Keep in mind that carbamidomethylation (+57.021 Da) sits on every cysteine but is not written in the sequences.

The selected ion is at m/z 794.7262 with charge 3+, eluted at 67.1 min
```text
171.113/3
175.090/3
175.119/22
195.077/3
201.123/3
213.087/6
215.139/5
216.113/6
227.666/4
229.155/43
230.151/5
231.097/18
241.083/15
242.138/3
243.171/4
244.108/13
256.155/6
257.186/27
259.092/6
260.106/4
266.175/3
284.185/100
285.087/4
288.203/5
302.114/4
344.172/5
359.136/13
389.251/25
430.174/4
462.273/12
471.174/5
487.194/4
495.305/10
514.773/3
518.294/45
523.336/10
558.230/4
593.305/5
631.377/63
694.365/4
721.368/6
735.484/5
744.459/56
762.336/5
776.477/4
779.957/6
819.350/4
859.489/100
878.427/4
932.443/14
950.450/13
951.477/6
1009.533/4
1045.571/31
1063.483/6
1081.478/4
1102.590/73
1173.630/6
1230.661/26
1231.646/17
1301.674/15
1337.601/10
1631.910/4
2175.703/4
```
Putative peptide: EEETKYGLMAGAGWDILETLR
Probability: 99%
Calculated monoisotopic mass: 2381.1573 Da; Mass error: -0.2 ppm; Intensity explained: 67%; Bonds covered: 14 of 20; From protein: DUF1302 domain-containing protein (MXAN_2659, Q1D8Z5); Protein positions: 202-222
Annotation:
ion	m/z
internal GL	171.113
y1+	175.119
internal TL	215.139
internal GW-CO	216.113
internal TK	230.151
a2+	231.097
b2-H2O+	241.083
internal GW	244.108
b2+	259.092
internal MAG	260.106
y2+	288.203
internal WD	302.114
internal GWD	359.136
y3+	389.251
internal AGWD	430.174
internal KYGL	462.273
b4-H2O+	471.174
y8-NH3++	514.773
y4+	518.294
y5+	631.377
y6+	744.459
b14++	762.336
b7-H2O+	819.350
y7+	859.489
b8-H2O+	932.443
b8+	950.450
y8+	1045.571
b9-H2O+	1063.483
b9+	1081.478
y9+	1102.590
y10+	1173.630
y11+	1230.661
y12+	1301.674
b13+	1337.601

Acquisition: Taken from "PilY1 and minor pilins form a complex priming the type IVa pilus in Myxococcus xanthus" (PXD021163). Sample: Myxococcus xanthus DK 1622. Experimental condition: strain: DK1622 derivative. Protease for the digest: trypsin. Run on Q Exactive.